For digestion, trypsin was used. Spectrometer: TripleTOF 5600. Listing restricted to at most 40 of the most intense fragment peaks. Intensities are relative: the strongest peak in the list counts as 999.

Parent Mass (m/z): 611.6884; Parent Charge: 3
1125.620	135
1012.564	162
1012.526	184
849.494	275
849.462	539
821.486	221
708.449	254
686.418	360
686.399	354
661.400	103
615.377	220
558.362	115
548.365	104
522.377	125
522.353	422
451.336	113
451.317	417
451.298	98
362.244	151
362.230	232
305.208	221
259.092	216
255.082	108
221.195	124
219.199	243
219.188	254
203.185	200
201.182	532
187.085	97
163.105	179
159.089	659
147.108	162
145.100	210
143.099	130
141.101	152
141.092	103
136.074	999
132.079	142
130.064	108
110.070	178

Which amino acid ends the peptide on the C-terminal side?
Lysine, K.

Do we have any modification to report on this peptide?
Yes. Present: an iTRAQ 8-plex tag on the N-terminus and an iTRAQ 8-plex tag on K11.

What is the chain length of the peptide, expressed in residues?
11 amino acid residues.

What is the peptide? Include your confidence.
[iTRAQ8plex]-GPVGAYYLWAK[iTRAQ8plex]
Probability correct: 0.99

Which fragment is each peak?
136.074  imm(Y)
362.230  b1
451.317  y1
522.353  y2
558.362  b3
615.377  b4
686.418  b5
708.449  y3
849.462  b6
1012.526  b7
1125.620  b8

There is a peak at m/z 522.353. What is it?
m/z 522.353 is identified as y2, representing the last 2 residues (AK), charge 1+.

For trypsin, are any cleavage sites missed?
Zero.